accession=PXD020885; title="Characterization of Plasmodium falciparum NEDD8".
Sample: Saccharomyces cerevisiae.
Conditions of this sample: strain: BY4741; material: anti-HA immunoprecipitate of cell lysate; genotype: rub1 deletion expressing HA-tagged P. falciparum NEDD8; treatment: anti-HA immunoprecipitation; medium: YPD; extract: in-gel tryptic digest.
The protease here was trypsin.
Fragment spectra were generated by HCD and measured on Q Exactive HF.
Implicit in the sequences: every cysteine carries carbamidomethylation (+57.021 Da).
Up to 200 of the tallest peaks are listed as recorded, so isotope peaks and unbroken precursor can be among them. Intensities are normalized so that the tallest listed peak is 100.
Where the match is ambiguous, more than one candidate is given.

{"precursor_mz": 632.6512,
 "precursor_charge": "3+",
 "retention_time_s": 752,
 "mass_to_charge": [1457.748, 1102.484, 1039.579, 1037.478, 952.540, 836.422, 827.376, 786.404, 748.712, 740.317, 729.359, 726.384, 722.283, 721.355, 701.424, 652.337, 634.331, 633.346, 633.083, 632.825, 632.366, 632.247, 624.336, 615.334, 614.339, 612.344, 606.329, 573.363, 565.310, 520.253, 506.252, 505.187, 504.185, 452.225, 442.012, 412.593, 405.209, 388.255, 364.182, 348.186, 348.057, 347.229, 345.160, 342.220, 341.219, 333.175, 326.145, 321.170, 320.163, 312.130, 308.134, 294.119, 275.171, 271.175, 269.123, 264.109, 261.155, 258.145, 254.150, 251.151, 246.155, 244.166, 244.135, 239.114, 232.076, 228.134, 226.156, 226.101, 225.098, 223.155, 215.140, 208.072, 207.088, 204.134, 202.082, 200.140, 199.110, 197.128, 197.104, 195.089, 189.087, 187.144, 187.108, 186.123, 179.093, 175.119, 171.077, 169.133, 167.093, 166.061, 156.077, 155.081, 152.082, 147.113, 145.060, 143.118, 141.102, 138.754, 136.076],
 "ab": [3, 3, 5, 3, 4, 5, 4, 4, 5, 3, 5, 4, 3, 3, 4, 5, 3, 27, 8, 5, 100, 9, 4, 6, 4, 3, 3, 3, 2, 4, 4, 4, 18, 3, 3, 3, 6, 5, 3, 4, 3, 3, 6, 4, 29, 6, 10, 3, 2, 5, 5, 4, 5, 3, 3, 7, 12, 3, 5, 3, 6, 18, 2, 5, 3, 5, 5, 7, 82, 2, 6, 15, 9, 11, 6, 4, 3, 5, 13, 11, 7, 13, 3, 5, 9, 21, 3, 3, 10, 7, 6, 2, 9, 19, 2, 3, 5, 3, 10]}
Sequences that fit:
1. SHTINLERPNNNTGSGGK: very high, 99%
Modifications: none; Elemental formula: C76H126N28O29; Mass error: +3.8 ppm; Taxon: Saccharomyces cerevisiae; Order not shown by the fragments: S1-H2, N5-N12
Assigned peaks:
147.11  y1+
186.12  y2-H2O+
187.11  y2-NH3+
197.10  a2+
202.08  int GSG
204.13  y2+
207.09  b2-H2O+
225.10  b2+
226.10  b2+ 13C
261.16  y3+
308.13  b3-H2O+
326.15  b3+
341.22  int INL
342.22  int INL 13C
348.19  y4+
405.21  y5+
506.25  y6+
729.36  y14++
836.42  y16++